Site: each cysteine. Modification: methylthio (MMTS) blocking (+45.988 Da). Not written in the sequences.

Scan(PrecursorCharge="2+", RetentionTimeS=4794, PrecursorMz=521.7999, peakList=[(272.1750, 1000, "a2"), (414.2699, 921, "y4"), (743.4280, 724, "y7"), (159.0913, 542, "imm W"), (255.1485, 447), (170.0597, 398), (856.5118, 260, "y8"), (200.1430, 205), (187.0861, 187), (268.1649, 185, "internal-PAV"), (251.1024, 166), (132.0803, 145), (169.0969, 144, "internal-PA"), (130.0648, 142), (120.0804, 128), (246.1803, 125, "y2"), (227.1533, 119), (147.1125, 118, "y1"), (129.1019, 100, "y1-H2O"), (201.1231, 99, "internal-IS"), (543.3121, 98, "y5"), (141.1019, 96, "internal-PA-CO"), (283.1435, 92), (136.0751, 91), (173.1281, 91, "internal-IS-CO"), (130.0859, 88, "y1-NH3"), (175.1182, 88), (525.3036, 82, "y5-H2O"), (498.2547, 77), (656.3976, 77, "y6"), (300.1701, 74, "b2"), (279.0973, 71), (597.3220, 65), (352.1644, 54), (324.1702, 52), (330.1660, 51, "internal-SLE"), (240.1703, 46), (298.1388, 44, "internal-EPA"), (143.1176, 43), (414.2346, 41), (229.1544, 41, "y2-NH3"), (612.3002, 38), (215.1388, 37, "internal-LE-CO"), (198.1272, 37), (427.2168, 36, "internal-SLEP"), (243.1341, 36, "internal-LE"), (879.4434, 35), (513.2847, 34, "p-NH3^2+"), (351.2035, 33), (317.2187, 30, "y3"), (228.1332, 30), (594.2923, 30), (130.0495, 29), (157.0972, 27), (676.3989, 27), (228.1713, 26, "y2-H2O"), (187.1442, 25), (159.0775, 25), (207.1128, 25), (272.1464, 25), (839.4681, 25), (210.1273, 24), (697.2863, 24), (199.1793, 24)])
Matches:
  WISLEPAVK	confident, 99%
Chemical formula: C50H79N11O13; Mass error: -0.6 ppm; Intensity explained: 62%; Bond coverage: 8 of 8; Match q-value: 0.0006; Protein match: Importin N-terminal domain-containing protein (AXG93_369s1380, A0A176VSM4); Organism: Marchantia polymorpha; Order not fixed by the main ion series: none

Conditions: The sample material stems from Marchantia polymorpha. Cleavage enzyme: trypsin. The peptide ions were fragmented by HCD; the mass spectrometer was Orbitrap Exploris 480.